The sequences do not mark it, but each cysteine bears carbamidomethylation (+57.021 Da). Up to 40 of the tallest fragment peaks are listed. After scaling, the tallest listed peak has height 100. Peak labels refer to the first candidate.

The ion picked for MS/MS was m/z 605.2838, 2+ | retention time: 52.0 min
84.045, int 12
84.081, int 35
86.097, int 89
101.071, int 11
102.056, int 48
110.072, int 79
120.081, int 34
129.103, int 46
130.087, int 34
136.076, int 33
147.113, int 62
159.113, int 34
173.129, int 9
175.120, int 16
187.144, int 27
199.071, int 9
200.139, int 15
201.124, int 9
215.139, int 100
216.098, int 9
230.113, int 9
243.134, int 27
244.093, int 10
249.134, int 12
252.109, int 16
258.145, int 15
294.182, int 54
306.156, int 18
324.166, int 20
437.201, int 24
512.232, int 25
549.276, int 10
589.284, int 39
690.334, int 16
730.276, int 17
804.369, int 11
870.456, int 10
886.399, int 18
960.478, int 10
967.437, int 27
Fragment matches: 84.045 -> E-H2O immonium, 84.081 -> K-NH3 immonium, 102.056 -> E immonium, 110.072 -> H immonium, 120.081 -> F immonium, 129.103 -> y1-H2O+, 130.087 -> y1-NH3+, 147.113 -> y1+, 159.113 -> a2+, 294.182 -> y2+, 306.156 -> b3-H2O+, 324.166 -> b3+, 512.232 -> y8++, 886.399 -> y7+
First choice: SVHNEFSDFK
Certainty: 75%
Precursor neutral mass: 1208.553 Da

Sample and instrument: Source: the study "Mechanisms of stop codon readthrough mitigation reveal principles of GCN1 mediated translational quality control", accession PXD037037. Species in the dataset: Caenorhabditis elegans and Homo sapiens. enzyme=trypsin. Instrument = Q Exactive HF; fragmentation = HCD.